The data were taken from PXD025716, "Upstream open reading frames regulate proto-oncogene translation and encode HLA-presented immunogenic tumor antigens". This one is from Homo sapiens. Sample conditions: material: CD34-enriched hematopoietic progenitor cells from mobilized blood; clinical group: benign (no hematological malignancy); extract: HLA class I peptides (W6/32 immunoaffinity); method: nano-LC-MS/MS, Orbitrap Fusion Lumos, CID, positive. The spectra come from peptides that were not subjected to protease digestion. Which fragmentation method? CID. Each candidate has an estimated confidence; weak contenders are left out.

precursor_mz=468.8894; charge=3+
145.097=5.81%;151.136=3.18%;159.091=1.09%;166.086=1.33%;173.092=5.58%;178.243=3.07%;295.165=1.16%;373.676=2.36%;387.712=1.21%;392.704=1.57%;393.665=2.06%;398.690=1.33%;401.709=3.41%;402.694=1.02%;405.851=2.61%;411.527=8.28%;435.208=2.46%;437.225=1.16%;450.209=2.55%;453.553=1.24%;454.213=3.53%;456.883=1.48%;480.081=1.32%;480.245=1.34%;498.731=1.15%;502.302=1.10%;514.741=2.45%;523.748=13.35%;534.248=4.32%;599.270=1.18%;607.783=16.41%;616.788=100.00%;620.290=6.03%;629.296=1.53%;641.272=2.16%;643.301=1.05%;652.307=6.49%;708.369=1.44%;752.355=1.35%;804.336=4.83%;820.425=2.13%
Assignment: TAWGKDHEKDAF (99%)
Mods: none | Molecular formula: C63H89N17O20 | Monoisotopic mass: 1403.6470 Da | Precursor mass error: -0.4 ppm | Matched intensity: 77% | Bond coverage: 7 of 11 | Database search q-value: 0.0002 | From protein: Nicotinamide phosphoribosyltransferase (NAMPT, P43490) | Location: 251-262 | Residues whose order the peaks leave open: G4-D6, K9-A11
Fragment assignments: a2 at 145.097 | immonium W at 159.091 | y1 at 166.086 | b2 at 173.092 | y6(2+) at 373.676 | b7(2+) at 398.690 | y10(3+) at 411.527 | y11(3+) at 435.208 | y4 at 480.245 | y9-H2O(2+) at 514.741 | y9(2+) at 523.748 | y10-H2O(2+) at 607.783 | y10(2+) at 616.788 | b11(2+) at 620.290 | y11-H2O(2+) at 643.301 | y11(2+) at 652.307